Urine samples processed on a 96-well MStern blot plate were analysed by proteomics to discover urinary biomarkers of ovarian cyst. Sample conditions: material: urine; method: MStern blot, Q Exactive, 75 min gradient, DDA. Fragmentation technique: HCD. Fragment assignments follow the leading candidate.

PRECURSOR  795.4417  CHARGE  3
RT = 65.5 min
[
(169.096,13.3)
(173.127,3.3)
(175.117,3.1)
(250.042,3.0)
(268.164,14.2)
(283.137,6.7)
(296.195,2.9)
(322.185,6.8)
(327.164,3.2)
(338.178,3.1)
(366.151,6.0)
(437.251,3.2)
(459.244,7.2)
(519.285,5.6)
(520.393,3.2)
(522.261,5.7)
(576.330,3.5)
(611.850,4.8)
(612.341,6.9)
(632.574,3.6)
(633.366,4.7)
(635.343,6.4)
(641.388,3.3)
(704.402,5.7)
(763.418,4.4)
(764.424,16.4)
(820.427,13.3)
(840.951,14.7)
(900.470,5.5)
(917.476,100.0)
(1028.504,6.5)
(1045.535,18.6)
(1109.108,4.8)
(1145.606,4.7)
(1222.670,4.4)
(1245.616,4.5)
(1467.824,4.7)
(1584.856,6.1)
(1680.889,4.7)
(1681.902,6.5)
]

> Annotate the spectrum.
| m/z | ion |
|---|---|
| 175.12 | y(1) +R |
| 322.19 | y(2) +F |
| 522.26 | y(4) +AE |
| 635.34 | y(5) +L |
| 820.43 | y(7) +GQ |
| 917.48 | y(8) +P |
| 459.24 | y(8)^2 |
| 1045.54 | y(9) +Q |
| 1680.89 | y(15) |
| 840.95 | y(15)^2 |
| 169.10 | b(2) +AP |
| 268.16 | b(3) +V |
| 704.40 | b(7) |
| 1467.82 | b(14) |
| 1028.50 | y(9)-NH3 |
| 900.47 | y(16)-H2O^2 |
| 1222.67 | b(12)-H2O |
| 611.85 | b(12)-H2O^2 |
| 612.34 | b(12)-NH3^2 |
| 283.14 | internal QPG |
| 296.20 | internal PVV |
| 338.18 | internal SIH |
| 633.37 | internal PVVSIH |
| 1681.90 | y(15)+i |

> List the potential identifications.
APVVSIHPPQLTVQPGQLAEFR (prob. 0.99)